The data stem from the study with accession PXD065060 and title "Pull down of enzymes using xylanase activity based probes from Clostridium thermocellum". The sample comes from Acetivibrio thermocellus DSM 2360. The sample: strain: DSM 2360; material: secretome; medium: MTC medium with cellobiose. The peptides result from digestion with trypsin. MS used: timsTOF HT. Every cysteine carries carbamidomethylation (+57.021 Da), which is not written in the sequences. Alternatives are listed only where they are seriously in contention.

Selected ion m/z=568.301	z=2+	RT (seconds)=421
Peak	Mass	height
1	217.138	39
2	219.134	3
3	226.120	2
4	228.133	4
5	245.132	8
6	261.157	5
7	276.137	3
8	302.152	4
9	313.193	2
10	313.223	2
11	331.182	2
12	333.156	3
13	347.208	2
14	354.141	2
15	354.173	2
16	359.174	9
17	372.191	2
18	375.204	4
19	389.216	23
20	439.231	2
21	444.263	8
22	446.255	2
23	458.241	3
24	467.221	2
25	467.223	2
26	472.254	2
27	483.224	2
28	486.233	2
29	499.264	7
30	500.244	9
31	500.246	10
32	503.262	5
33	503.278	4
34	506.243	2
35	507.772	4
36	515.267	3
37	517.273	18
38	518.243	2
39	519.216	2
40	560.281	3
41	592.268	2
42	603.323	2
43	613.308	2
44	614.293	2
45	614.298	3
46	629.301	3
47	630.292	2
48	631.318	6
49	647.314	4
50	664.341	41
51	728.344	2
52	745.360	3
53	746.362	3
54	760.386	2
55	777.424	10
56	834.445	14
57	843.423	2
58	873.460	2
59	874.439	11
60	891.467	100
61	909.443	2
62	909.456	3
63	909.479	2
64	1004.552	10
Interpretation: MIGGIFQGANK
Assignment confidence: high
Molecular formula: C50H82N14O14S
Cleavages seen: 8 of 10
Protein: Carbohydrate binding family 6 (Cthe_2193, A3DHG6)
Protein positions: 810-820
Order not fixed by the main ion series: G8-A9, N10-K11
Assignments: 217.138 [a2], 228.133 [internal IGG], 245.132 [b2], 261.157 [y2], 302.152 [b3], 331.182 [a4], 333.156 [internal FQG], 359.174 [b4], 372.191 [y4-NH3], 375.204 [internal GGIF], 389.216 [y4], 444.263 [a5], 472.254 [b5], 500.246 [y5-NH3], 517.273 [y5], 647.314 [y6-NH3], 664.341 [y6], 777.424 [y7], 834.445 [y8], 874.439 [y9-NH3], 891.467 [y9], 1004.552 [y10]